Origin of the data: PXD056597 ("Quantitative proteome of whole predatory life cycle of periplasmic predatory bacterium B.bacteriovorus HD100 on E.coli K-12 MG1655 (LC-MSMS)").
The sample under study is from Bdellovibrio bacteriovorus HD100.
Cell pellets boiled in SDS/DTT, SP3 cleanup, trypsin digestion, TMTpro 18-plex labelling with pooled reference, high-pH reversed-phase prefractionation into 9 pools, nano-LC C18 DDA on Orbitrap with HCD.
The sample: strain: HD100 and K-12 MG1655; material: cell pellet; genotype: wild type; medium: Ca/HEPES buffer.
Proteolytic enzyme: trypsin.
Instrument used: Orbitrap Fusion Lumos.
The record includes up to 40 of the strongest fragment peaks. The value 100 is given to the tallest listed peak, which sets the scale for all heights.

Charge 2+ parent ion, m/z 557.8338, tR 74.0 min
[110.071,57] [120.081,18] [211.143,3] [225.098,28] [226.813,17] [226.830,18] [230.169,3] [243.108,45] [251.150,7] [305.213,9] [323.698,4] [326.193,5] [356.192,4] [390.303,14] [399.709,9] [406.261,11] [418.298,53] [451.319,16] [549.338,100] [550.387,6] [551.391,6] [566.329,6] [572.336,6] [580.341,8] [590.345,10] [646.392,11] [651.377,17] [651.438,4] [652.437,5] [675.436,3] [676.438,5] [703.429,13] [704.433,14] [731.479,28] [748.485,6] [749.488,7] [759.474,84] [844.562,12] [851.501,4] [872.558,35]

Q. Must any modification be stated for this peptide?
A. Yes. Present: a TMTpro tag on the N-terminus.

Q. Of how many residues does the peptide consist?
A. Its length is 7 residues.

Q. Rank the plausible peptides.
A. (tmtpro)-IMPLIHS
Probability correct: 0.98

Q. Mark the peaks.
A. 549.34 is b2, 759.47 is b4, 110.07 is imm(H), 418.30 is b1, 243.11 is y2, 872.56 is b5, 731.48 is a4, 225.10 is y2-H2O, 390.30 is a1, 844.56 is a5, 646.39 is b3, 305.21 is intact tag, 251.15 is internal IH, 566.33 is y5, 356.19 is y3, 211.14 is internal PL
Likely interfering peptide: (tmtpro)-TPSLFAPTVK(tmtpro) [z=3] - 451.32 is y1, 550.39 is y2, 590.35 is b3, 651.44 is y3, 703.43 is b4, 748.49 is y4